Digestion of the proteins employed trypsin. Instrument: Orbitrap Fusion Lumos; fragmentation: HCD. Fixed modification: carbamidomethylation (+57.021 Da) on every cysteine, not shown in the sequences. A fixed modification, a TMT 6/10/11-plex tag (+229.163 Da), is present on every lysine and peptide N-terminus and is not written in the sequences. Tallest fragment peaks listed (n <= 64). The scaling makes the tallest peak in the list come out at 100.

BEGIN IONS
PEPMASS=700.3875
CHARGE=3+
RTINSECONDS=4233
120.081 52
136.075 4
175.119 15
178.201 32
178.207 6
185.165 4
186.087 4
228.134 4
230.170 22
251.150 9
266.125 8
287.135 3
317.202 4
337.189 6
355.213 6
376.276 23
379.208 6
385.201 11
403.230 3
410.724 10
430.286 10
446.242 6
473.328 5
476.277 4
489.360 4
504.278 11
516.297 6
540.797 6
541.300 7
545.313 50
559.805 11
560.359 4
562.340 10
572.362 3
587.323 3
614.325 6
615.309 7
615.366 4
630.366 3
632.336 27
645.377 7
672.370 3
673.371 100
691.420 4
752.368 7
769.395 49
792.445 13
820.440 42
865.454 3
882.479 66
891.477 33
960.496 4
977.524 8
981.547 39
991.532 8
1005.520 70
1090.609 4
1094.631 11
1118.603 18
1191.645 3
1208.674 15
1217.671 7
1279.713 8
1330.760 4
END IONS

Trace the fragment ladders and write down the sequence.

For precursor m/z 700.3875 and charge 3+: neutral mass 2098.141 Da.

y series, C-terminal residue first, counted from water plus a proton (19.018):
y1 175.119: +156.101 = R
y3 403.230: +228.111 = tentatively D + L/I, or E + V, or M + P, order unknown
y4 504.278: +101.048 = T
y5 632.336: +128.058 = Q
y6 769.395: +137.059 = H
y7 882.479: +113.084 = L/I
y8 981.547: +99.068 = V
y9 1094.631: +113.084 = L/I
y10 1208.674: +114.043 = N
y11 1279.713: +71.039 = A
Remainder from the last y ion to MH+: 819.43 = an open gap

b ladder as read from the N-terminus, with a proton (1.007) as the base:
b1 317.202: +316.195 = S with the terminal +229.16
b2 430.286: +113.084 = L/I
b3 545.313: +115.027 = D
b4 673.371: +128.058 = Q
b5 820.440: +147.069 = F
b6 891.477: +71.037 = A
b7 1005.520: +114.043 = N
b8 1118.603: +113.083 = L/I
b9 1217.671: +99.068 = V
b10 1330.760: +113.089 = L/I

These steps get as far as SLDQFANLVLHQT{228.111}R, leaving the gaps open. L stands for leucine or isoleucine, which have the same mass.

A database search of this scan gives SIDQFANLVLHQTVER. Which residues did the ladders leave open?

228.111 Da is VE, whose residues add up to 228.111.
Whole peptide: calculated 2098.137 Da, measured 2098.141.

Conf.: 99%
Labelled peaks: 175.119 [y1 +R] | 403.230 [y3 +VE] | 504.278 [y4 +T] | 632.336 [y5 +Q] | 769.395 [y6 +H] | 385.201 [y6 2+] | 882.479 [y7 +L] | 981.547 [y8 +V] | 1094.631 [y9 +L] | 1208.674 [y10 +N] | 1279.713 [y11 +A] | 317.202 [b1 +S] | 430.286 [b2 +I] | 545.313 [b3 +D] | 673.371 [b4 +Q] | 820.440 [b5 +F] | 891.477 [b6 +A] | 1005.520 [b7 +N] | 1118.603 [b8 +L] | 1217.671 [b9 +V] | 1330.760 [b10 +L] | 287.135 [y2-NH3] | 614.325 [y5-H2O] | 615.309 [y5-NH3] | 752.368 [y6-NH3] | 865.454 [y7-NH3] | 1191.645 [y10-NH3] | 645.377 [a4] | 792.445 [a5] | 977.524 [a7] | 1090.609 [a8] | 186.087 [int AN] | 228.134 [int NL] | 251.150 [int LH] | 266.125 [int HQ] | 379.208 [int LHQ] | 446.242 [int FANL] | 120.081 [immonium F] | 230.170 [intact tag]